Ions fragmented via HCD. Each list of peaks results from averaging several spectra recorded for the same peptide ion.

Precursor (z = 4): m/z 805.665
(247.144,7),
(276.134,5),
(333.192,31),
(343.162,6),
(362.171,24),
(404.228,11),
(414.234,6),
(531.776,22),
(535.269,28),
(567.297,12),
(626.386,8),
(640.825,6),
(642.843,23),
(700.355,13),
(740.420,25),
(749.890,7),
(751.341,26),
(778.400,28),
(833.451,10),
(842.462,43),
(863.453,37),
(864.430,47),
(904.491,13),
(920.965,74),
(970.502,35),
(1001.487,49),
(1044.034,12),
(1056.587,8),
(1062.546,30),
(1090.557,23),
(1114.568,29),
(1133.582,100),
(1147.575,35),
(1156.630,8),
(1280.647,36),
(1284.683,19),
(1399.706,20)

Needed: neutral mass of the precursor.
3218.631 Da, from (m/z − 1.00728) × 4.

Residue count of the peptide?
It has 30 residues.

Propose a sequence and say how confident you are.
- GIVKN[Deamidated]LTDYGAFVDLGGVDGLLHITDMAWK (prob. 0.99)

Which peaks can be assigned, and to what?
m/z 333.192: y2+
m/z 404.228: y3+
m/z 535.269: y4+
m/z 751.341: y6+
m/z 864.430: y7+
m/z 1001.487: y8+
m/z 1114.568: y9+
m/z 1284.683: y11+
m/z 642.843: y11++
m/z 1399.706: y12+
m/z 700.355: y12++
m/z 749.890: y13++
m/z 778.400: y14++
m/z 863.453: y16++
m/z 920.965: y17++
m/z 970.502: y18++
m/z 1044.034: y19++
m/z 626.386: b6+
m/z 842.462: b8+
m/z 1062.546: b10+
m/z 531.776: b10++
m/z 1133.582: b11+
m/z 567.297: b11++
m/z 1280.647: b12+
m/z 640.825: b12++
m/z 247.144: internal FV
m/z 276.134: internal GAF
m/z 343.162: internal DLGG
m/z 362.171: internal FVD

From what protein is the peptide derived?
Small ribosomal subunit protein bS1 (rpsA, P0AG67), residues 197 to 226.